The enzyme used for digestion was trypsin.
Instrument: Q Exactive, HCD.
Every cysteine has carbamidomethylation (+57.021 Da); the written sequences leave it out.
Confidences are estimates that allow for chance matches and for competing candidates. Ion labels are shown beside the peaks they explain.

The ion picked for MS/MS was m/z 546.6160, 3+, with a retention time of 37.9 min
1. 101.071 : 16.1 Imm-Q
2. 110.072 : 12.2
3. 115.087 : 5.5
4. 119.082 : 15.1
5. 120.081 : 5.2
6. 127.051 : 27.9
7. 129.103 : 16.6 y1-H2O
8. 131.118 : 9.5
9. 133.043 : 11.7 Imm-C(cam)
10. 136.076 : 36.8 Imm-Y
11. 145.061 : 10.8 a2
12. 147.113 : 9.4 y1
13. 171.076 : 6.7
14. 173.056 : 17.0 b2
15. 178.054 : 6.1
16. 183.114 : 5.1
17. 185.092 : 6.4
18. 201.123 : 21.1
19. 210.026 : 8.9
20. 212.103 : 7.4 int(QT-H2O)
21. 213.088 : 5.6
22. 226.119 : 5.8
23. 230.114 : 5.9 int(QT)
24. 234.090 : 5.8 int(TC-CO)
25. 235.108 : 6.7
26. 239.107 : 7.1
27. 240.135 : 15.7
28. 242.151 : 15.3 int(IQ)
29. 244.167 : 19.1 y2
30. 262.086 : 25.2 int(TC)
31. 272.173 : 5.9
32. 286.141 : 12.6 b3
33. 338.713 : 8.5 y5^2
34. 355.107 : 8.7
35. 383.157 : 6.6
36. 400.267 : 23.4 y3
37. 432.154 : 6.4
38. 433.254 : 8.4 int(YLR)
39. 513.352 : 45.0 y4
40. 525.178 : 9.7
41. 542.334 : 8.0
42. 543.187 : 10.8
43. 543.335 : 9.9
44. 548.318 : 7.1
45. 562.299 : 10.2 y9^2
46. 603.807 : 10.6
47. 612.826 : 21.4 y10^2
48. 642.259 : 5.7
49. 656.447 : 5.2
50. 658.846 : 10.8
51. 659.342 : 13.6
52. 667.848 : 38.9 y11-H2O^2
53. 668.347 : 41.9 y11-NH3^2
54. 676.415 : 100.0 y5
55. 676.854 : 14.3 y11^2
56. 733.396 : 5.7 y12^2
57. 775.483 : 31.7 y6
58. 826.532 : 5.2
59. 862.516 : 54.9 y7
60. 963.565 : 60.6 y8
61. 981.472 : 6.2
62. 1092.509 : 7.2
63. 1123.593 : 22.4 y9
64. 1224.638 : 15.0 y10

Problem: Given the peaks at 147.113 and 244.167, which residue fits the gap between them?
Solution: The gap equals 97.054 and corresponds to proline (P), which has a residue mass of 97.053.

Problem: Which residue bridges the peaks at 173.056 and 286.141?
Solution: The observed gap, 113.085, agrees with the residue mass of leucine or isoleucine (L/I), 113.084.

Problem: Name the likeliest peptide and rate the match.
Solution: GDIQTCTSVYLRPK
Certainty: firm, 99%

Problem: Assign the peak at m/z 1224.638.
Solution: The peak at m/z 1224.638 belongs to y10, i.e. the last 10 residues (TCTSVYLRPK), charge 1+.